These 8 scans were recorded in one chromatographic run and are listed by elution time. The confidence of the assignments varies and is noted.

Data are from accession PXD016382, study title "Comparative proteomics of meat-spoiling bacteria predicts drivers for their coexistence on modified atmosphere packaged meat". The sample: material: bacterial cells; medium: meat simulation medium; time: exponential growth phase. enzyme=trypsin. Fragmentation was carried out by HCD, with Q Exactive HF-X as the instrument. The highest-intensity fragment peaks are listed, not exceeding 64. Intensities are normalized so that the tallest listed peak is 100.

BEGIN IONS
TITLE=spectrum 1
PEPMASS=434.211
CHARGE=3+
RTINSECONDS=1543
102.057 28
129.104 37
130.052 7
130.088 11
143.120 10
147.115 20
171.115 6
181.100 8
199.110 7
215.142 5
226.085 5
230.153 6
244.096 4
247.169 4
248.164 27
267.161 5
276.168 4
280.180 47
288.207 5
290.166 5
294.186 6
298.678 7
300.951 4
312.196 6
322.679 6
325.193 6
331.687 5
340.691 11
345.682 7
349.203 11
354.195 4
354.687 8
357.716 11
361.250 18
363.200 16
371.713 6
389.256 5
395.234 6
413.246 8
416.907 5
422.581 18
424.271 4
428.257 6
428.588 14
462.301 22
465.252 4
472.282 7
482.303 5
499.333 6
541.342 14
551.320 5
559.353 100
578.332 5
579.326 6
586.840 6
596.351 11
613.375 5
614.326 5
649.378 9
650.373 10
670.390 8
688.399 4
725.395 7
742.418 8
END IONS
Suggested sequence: unknown
Measured neutral mass: 1299.611 Da

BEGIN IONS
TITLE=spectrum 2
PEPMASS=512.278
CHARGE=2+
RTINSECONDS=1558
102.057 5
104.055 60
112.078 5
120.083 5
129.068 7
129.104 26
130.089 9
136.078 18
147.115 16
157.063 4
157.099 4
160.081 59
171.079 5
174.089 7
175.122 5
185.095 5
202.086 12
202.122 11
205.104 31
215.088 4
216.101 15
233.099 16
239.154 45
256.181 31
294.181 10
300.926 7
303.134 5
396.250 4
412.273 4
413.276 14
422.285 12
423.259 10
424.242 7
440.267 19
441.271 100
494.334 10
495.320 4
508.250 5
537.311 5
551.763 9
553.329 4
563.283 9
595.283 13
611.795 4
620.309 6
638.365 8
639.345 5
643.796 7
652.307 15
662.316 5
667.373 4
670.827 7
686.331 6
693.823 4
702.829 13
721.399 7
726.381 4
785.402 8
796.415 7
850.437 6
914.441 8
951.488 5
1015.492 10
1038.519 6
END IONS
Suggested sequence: LNENIGAHR - about even
Measured neutral mass: 1022.541 Da
Ions assigned:
175.12	y1+
553.33	y5+
667.37	y6+
796.42	y7+

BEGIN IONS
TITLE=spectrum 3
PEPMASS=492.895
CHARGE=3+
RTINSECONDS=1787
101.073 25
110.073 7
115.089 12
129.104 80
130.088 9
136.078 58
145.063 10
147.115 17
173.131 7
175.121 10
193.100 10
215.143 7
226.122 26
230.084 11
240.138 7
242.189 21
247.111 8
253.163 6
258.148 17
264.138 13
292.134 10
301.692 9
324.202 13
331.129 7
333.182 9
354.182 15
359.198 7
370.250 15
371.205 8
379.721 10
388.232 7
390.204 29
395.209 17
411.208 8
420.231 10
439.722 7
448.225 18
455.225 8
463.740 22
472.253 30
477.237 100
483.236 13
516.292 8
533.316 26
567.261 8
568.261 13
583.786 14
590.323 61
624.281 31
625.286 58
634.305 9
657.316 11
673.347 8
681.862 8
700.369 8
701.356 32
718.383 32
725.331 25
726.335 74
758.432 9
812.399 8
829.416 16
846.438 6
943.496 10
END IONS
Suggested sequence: not identified
Measured neutral mass: 1475.663 Da

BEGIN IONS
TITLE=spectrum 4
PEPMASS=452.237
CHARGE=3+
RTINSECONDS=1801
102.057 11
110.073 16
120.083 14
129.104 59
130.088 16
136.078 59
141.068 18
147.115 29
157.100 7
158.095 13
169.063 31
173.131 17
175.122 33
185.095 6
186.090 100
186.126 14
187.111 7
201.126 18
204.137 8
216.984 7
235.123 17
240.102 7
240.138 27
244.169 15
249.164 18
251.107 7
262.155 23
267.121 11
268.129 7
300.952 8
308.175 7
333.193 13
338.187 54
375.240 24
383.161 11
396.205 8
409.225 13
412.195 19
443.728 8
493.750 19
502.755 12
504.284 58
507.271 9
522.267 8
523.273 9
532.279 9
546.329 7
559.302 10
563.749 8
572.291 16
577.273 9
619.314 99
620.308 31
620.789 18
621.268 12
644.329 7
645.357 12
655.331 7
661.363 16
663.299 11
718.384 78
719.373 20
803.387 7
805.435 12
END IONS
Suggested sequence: no peptide assigned
Measured neutral mass: 1353.689 Da

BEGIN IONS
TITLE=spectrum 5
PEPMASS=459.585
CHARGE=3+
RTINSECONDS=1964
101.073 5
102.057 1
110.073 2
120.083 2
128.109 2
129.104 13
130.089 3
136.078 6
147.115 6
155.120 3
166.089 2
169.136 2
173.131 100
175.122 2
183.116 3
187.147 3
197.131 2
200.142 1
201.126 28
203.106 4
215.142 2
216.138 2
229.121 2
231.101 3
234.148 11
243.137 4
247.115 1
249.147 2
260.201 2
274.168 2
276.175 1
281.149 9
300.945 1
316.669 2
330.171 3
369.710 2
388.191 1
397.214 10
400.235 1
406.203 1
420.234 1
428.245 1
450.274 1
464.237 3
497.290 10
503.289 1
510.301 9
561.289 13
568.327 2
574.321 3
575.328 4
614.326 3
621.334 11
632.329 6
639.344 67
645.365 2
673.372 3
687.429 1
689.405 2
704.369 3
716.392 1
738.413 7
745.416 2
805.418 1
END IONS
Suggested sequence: SKDITSIAPAM(+15.99)AR - highly likely
Chemical formula: C57H101N17O20S | Theoretical neutral mass: 1375.7130 Da | Measured neutral mass: 1375.733 Da
Ions assigned:
166.09	b3++
175.12	y1+
216.14	b2+
249.15	y5-CH4SO++
281.15	y5++
316.67	b6++
400.24	y4-CH4SO+
464.24	y4+
497.29	y5-CH4SO+
561.29	y5+
568.33	y6-CH4SO+
614.33	b6-H2O+
632.33	b6+
645.37	y12++
745.42	b7+

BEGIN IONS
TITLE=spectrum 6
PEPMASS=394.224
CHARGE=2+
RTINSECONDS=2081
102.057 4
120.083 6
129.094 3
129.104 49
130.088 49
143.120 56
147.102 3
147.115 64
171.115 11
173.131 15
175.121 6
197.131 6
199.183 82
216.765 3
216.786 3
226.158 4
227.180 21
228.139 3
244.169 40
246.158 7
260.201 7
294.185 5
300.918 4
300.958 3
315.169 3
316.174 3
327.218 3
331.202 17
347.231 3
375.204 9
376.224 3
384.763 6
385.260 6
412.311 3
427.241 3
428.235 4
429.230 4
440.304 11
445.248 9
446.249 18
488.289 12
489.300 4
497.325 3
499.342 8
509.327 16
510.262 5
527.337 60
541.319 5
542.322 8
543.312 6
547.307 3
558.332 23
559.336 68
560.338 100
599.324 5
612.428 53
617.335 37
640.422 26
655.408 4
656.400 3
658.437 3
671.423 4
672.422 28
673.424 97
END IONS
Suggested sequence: GIELEAR - more likely than not
Measured neutral mass: 786.433 Da
Ions assigned:
102.06	imm E
143.12	a2+
171.12	b2+
175.12	y1+
246.16	y2+
375.20	y3+
488.29	y4+
599.32	y5-H2O+
617.34	y5+

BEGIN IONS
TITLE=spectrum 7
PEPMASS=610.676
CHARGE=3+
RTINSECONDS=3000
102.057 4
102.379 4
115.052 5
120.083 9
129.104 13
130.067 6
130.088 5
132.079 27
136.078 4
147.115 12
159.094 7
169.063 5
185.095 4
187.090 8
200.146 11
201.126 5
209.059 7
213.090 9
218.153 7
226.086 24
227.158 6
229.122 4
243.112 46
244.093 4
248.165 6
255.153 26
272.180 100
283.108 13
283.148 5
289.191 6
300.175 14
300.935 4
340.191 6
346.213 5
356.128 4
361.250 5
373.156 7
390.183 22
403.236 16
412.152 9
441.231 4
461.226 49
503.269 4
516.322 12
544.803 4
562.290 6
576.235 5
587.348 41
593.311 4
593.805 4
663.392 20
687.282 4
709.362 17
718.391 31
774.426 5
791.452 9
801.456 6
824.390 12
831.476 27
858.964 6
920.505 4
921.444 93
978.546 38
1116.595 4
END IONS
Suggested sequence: LDVLREELSELKEEK - about even
Measured neutral mass: 1829.006 Da
Ions assigned:
130.07	y2-NH3++
130.09	y1-NH3+
147.12	y1+
201.13	a2+
229.12	b2+
801.46	y13++
858.96	y14++

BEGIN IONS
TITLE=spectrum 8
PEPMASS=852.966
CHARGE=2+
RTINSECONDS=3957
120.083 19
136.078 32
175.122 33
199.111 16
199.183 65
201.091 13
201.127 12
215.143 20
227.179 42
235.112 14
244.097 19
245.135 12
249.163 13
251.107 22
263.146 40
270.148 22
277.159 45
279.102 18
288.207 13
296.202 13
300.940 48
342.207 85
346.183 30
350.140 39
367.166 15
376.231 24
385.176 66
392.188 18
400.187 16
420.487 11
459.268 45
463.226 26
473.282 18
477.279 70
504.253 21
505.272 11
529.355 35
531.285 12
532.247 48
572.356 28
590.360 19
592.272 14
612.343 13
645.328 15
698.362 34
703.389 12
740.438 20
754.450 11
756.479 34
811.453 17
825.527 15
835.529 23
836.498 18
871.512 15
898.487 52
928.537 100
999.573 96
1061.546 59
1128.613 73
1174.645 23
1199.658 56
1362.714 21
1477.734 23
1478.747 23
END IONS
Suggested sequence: no reliable match
Measured neutral mass: 1703.917 Da